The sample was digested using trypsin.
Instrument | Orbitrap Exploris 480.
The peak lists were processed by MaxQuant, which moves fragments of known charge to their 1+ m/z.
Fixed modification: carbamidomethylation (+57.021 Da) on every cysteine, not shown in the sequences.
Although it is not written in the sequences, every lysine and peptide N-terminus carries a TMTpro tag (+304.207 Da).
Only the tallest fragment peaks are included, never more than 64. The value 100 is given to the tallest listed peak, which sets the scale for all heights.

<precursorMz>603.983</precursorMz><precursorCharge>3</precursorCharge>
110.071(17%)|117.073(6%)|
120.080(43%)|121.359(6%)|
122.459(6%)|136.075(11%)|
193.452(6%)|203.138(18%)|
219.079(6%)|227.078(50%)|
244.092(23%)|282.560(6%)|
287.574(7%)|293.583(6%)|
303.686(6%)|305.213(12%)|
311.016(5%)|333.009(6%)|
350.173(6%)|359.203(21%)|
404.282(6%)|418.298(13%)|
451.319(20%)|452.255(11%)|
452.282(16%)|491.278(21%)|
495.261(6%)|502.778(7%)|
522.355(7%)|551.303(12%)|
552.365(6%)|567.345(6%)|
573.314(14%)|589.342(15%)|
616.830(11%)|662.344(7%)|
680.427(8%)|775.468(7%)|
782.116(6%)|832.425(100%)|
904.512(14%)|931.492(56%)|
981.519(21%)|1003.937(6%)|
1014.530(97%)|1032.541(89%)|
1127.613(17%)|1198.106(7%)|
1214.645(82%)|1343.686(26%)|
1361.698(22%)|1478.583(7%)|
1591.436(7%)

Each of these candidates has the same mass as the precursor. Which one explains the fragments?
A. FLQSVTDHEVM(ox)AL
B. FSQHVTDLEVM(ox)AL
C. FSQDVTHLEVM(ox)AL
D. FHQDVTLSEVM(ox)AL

Result: D, FHQDVTLSEVM(ox)AL.

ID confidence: 0.99
Fragment ions:
110.071 Imm-H
120.080 Imm-F
203.138 y2
219.079 int. M(ox)A
244.092 int. QD
305.213 tag ion
350.173 y3
359.203 b3++
452.282 b1
573.314 b7++
589.342 b2
616.830 b8++
832.425 b4
931.492 b5
1014.530 b6-H2O
1032.541 b6
1127.613 b7-H2O
1214.645 b8-H2O
1343.686 b9-H2O
1361.698 b9